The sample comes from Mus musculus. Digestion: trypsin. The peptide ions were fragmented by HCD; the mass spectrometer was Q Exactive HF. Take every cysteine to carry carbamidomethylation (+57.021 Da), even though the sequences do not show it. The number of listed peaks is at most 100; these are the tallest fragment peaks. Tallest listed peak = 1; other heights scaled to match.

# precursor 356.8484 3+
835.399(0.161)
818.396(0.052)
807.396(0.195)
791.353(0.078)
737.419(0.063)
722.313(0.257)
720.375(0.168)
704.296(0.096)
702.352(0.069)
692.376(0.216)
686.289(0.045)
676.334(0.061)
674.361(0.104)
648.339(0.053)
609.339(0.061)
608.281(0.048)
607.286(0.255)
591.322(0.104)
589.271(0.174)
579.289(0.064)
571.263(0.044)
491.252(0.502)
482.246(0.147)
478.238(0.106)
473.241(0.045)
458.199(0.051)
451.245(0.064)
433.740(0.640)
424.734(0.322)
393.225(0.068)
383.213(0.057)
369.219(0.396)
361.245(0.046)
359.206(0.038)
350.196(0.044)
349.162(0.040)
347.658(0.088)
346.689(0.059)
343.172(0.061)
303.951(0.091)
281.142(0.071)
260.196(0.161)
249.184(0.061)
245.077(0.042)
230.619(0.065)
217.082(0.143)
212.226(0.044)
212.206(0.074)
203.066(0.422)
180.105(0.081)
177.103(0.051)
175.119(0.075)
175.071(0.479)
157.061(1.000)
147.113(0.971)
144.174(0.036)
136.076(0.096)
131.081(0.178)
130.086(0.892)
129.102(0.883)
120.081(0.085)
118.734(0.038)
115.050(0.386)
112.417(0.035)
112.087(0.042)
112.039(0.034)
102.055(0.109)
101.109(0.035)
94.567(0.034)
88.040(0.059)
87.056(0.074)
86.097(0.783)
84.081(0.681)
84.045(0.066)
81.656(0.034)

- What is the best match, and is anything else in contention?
  SDEGRYTIK [99%]

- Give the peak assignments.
  y1 (147.11); y2 (260.20); y3 (361.25); y6(2+) (369.22); y7(2+) (433.74); y8(2+) (491.25); b2 (203.07); y1-H2O (129.10); y1-NH3 (130.09); y7-H2O(2+) (424.73); y8-H2O(2+) (482.25); a2 (175.07); internal DE-CO (217.08); internal DE (245.08); internal EGR (343.17); internal DEGR (458.20); internal GRYT (478.24); imm(E-H2O) (84.05); imm(K-NH3) (84.08); imm(L/I) (86.10); imm(D) (88.04); imm(K) (101.11); imm(E) (102.06); imm(R-NH3) (112.09); imm(Y) (136.08)

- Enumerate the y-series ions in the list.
  y1, y2, y3, y6, y7 and y8.